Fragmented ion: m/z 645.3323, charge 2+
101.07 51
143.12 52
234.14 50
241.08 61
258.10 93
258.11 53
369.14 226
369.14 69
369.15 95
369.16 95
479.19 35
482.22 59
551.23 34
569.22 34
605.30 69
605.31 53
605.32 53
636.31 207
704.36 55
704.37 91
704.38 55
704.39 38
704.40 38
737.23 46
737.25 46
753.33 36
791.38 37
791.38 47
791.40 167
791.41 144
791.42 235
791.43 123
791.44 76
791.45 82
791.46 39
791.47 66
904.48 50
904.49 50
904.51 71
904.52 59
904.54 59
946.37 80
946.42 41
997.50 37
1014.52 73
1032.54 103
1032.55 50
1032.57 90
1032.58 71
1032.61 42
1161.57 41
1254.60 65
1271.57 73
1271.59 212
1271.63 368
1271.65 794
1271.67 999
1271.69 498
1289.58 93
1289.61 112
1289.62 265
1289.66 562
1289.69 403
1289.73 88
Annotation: y2+ at 234.14; b2-NH3+ at 241.08; b2+ at 258.11; b3-NH3+ at 369.14; b4-NH3+ at 482.22; y5+ at 605.32; y6+ at 704.38; y7+ at 791.41; y8+ at 904.51; y9+ at 1032.55; parent+ at 1289.66
Peptide: QEQLSVEEISK (prob. 0.90)
Modifications: none
Explained intensity: 15%
Cleavages seen: 6 of 10
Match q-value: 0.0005
Measured neutral mass: 1288.650 Da

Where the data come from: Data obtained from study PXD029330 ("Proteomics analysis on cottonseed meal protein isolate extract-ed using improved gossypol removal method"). Sample from Gossypium hirsutum. The sample: material: cottonseed meal protein isolate; treatment: gossypol removal (phosphoric acid in ethanol). Enzyme: trypsin. Instrument used: TripleTOF 6600.